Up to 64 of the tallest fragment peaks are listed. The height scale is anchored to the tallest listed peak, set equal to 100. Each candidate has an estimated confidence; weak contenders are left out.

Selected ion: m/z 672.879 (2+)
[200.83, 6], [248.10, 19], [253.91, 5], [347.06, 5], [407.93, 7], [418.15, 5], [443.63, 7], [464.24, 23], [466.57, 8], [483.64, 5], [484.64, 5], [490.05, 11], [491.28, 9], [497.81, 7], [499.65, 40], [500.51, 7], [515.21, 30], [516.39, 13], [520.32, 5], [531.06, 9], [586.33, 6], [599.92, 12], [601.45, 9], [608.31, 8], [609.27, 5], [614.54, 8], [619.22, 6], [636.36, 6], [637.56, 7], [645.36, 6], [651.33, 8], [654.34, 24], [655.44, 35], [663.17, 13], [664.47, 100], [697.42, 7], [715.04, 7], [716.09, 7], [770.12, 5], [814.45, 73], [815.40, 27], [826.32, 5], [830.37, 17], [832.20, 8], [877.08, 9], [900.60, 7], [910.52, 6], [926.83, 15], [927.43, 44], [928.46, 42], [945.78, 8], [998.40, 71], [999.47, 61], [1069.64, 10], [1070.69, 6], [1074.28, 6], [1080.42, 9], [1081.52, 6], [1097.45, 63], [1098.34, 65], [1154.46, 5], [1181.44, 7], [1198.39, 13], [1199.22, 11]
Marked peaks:
| m/z | ion |
|---|---|
| 248.10 | y2 |
| 253.91 | b2-NH3 |
| 347.06 | y3 |
| 418.15 | y4 |
| 464.24 | b8²⁺ or y9-H2O²⁺ |
| 499.65 | b9²⁺ |
| 515.21 | b4 |
| 516.39 | b4 iso1 |
| 531.06 | y5 |
| 586.33 | a5 |
| 599.92 | b11²⁺ |
| 697.42 | b6-H2O |
| 814.45 | b7 |
| 815.40 | b7 iso1 |
| 830.37 | y8 |
| 910.52 | b8-NH3 |
| 927.43 | b8 |
| 998.40 | b9 |
| 1080.42 | b10-NH3 |
| 1081.52 | b10-NH3 iso1 |
| 1097.45 | b10 |
| 1181.44 | b11-NH3 |
| 1198.39 | b11 |
| 1199.22 | b11 iso1 |
Likeliest peptide: NREDVTVIAVTK
Certainty: firm
Modified residues: none
Formula: C57H101N17O20
Calculated monoisotopic mass: 1343.7409 Da
Share of listed intensity explained: 47%
Backbone bonds with an ion: 6 of 11
Organism: Trichococcus patagoniensis
Observed mass: 1343.743 Da
Order not shown by the fragments: N1-D4, V5-V7

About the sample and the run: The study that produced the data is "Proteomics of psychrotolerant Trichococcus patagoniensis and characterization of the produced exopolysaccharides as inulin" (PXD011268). The sample was taken from Trichococcus patagoniensis. Conditions of this sample: strain: DSM 18806T; material: cells; treatment: growth at 30 °C; extract: French press lysate, in-gel tryptic digest; fraction: gel slice c. Enzymatic digestion was performed using trypsin. Which instrument and fragmentation? LTQ Orbitrap and CID. Fragments were measured at unit resolution, so match them within 0.5 m/z.